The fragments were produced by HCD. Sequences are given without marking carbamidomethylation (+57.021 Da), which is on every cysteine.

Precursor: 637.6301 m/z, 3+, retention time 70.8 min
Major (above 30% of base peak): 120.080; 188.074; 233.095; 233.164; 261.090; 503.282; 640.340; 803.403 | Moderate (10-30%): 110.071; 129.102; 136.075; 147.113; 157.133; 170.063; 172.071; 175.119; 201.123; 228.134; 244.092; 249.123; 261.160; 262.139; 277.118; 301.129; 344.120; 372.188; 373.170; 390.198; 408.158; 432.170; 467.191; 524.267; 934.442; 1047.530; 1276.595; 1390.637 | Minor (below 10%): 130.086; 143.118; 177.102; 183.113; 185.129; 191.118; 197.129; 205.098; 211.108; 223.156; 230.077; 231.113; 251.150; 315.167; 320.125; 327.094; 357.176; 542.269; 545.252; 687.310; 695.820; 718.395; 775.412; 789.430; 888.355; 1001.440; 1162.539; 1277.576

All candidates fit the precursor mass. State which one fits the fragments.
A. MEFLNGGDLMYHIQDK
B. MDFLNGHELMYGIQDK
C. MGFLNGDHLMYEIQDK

The answer is A. How many b and y ions match? 14 for A, 4 for B and 4 for C.

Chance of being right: 0.99
Fragment matches:
110.071,imm(H)
120.080,imm(F)
129.102,y1-H2O
130.086,y1-NH3
136.075,imm(Y)
147.113,y1
172.071,int. NG
223.156,int. HI-CO
228.134,int. LN
230.077,int. GGD
233.095,a2
233.164,int. FL-CO
244.092,int. QD
249.123,int. EF-CO
251.150,int. HI
261.090,b2
261.160,int. FL
262.139,y2
277.118,int. EF
301.129,int. YH
344.120,int. NGGD
357.176,int. IQD
372.188,y3-H2O
373.170,y3-NH3
390.198,y3
408.158,b3
432.170,int. MYH
503.282,y4
524.267,y8++
542.269,int. YHIQ
545.252,int. LMYH
640.340,y5
687.310,y12-NH3++
695.820,y12++
803.403,y6
934.442,y7
1047.530,y8
1276.595,y11
1390.637,y12